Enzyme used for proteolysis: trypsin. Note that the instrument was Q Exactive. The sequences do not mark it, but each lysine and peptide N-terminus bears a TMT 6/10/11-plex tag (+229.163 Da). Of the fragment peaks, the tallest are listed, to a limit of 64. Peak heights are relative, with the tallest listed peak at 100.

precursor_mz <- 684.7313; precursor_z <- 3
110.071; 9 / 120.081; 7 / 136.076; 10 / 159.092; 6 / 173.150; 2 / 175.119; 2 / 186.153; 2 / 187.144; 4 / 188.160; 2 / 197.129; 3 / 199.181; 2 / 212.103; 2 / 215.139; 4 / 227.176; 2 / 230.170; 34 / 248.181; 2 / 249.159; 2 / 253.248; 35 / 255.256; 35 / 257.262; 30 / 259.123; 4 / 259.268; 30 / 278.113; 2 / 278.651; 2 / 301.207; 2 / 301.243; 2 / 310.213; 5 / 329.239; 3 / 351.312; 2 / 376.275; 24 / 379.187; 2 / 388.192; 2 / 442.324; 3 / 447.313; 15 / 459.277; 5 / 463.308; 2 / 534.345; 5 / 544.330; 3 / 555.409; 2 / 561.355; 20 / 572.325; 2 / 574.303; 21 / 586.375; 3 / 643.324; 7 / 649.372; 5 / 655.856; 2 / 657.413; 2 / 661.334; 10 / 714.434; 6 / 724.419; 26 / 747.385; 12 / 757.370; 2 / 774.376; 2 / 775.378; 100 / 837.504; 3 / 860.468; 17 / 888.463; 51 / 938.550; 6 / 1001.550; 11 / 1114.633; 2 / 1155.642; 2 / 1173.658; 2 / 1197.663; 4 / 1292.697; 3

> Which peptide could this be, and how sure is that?
AGTDSNIILTLYNAK
Confidence: confident, 99%

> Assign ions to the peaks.
136.08 immonium Y, 187.14 internal LT-CO, 197.13 internal LT-H2O, 199.18 internal II-CO, 215.14 internal LT, 227.18 internal II, 230.17 whole tag, 278.11 internal YN, 301.21 b1, 376.28 y1, 447.31 y2, 459.28 b3, 544.33 y3-NH3, 561.36 y3, 574.30 b4, 643.32 b5-H2O, 661.33 b5, 724.42 y4, 747.39 a6, 757.37 b6-H2O, 775.38 b6, 837.50 y5, 860.47 a7, 888.46 b7, 938.55 y6, 1001.55 b8, 1114.63 b9, 1197.66 b10-H2O
Another precursor seems to contribute: VVSAAGWTATHYATQLTVDGTK, charge 4, m/z 684.63; its peaks: 534.35 y3, 586.38 b4, 649.37 y4, 657.41 b5, 714.43 b6